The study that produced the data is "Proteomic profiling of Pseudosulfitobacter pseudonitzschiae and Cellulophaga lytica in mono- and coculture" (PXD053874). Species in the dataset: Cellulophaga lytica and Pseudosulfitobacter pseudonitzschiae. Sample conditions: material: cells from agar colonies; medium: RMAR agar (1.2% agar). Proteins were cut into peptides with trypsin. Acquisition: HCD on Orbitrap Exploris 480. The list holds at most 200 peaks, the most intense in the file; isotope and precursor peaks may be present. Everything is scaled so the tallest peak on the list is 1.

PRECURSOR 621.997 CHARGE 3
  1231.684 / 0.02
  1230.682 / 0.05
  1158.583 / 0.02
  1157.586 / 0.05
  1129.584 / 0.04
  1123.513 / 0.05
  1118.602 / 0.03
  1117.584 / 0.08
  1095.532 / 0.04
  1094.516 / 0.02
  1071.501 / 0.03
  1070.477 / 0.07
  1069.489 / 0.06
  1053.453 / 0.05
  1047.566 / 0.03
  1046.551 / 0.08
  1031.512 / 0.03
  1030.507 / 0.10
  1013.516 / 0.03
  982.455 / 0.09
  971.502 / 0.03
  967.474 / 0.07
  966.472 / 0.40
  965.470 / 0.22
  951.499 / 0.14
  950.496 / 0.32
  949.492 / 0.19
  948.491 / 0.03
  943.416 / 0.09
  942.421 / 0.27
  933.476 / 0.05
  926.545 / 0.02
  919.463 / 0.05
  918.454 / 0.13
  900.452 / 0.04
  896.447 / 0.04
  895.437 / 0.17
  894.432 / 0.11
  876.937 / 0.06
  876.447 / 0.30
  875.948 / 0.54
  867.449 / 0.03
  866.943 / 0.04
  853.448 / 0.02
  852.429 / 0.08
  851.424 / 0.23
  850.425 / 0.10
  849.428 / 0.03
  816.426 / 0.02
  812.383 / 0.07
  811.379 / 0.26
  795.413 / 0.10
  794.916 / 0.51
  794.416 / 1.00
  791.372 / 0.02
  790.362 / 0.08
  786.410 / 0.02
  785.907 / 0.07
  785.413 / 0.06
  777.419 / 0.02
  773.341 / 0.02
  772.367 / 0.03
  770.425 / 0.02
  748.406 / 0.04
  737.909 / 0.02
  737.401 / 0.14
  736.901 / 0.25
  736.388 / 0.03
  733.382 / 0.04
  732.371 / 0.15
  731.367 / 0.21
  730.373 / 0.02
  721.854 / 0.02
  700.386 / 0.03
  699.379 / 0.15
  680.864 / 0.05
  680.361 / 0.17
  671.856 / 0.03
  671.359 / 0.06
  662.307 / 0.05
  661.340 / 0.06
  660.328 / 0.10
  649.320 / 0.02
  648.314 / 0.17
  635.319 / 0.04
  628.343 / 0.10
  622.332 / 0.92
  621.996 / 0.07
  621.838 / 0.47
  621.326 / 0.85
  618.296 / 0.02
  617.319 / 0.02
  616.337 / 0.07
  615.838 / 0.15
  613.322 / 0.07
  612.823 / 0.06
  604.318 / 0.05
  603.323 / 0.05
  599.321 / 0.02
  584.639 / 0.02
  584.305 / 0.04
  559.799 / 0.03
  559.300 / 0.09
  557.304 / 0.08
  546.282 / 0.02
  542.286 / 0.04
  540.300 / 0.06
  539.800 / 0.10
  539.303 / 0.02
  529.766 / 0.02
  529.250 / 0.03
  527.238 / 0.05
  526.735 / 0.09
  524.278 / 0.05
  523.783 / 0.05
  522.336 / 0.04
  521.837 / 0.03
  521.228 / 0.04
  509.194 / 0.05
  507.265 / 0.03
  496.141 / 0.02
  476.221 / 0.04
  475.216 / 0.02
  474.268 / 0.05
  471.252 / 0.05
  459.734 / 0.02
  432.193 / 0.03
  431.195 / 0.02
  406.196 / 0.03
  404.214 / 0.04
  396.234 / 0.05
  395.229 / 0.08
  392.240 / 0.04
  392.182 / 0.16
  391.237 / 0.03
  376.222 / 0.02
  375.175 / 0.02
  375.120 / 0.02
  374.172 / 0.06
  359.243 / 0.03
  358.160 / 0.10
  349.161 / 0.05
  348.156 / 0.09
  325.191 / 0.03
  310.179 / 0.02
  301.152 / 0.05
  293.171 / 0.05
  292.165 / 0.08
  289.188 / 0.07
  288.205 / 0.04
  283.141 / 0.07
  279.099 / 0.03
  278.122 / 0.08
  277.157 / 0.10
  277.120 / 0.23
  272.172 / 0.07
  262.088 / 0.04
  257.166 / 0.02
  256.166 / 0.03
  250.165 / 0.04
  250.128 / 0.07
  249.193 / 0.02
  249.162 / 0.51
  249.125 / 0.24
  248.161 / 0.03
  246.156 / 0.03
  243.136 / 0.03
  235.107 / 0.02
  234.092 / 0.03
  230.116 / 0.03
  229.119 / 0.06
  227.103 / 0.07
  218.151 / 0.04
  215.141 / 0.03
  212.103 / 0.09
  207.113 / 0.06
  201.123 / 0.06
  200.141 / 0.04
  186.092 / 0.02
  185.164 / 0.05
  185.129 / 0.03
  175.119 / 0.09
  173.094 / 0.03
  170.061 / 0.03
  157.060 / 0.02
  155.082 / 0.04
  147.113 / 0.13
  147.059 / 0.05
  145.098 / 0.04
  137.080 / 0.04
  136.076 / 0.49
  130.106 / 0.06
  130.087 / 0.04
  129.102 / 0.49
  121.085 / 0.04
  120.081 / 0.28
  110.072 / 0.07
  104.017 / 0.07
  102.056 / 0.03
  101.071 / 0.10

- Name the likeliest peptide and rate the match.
  LYDLELAKKQEEDAAK (0.99)

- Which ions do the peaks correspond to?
  - y14++, 794.416
- y15++, 875.948
- a2, 249.162
- y14++ 13C, 794.916
- immonium Y, 136.076
- y1-H2O, 129.102
- y15++ 13C, 876.447
- y13++, 736.901
- y12++, 680.361
- b3, 392.182
- y11++, 615.838
- y13++ 13C, 737.401
- y1, 147.113
- y8, 918.454
- y14++ 13C2, 795.413
- immonium Q, 101.071
- b15-H2O++, 850.425
- int(DLE), 358.160
- b2, 277.157
- y10++, 559.300
- y7, 790.362
- y9, 1046.551
- y10, 1117.584
- y3, 289.188
- y11++ 13C, 616.337
- y14-NH3++, 785.907
- p+++, 621.996
- y12-H2O++, 671.359
- b3-H2O, 374.172
- y1-H2O 13C, 130.106
- y2-NH3, 201.123
- int(DL), 229.119
- y14-H2O++, 785.413
- y12++ 13C, 680.864
- y8 13C, 919.463
- y11, 1230.682
- y9++, 523.783
- y6, 662.307
- y1-NH3, 130.087
- y2, 218.151
- a2 13C, 250.165
- y15-H2O++, 866.943
- y15+++, 584.305
- y3++, 145.098
- y4, 404.214
- y2-H2O, 200.141
- y8-H2O, 900.452
- immonium Y 13C, 137.080
- int(YDLE), 521.228
- int(LE-CO), 215.141
- int(LA), 185.129
- y12-H2O++ 13C, 671.856
- int(YD), 279.099
- y15-H2O++ 13C, 867.449
- int(LE), 243.136
- immonium E, 102.056
- y10++ 13C, 559.799
- y7-NH3, 773.341
- y7 13C, 791.372
- y14-NH3++ 13C, 786.410
- y8++, 459.734
- y15+++ 13C, 584.639
- y13++ 13C2, 737.909
- b3-H2O 13C, 375.175
- y11 13C, 1231.684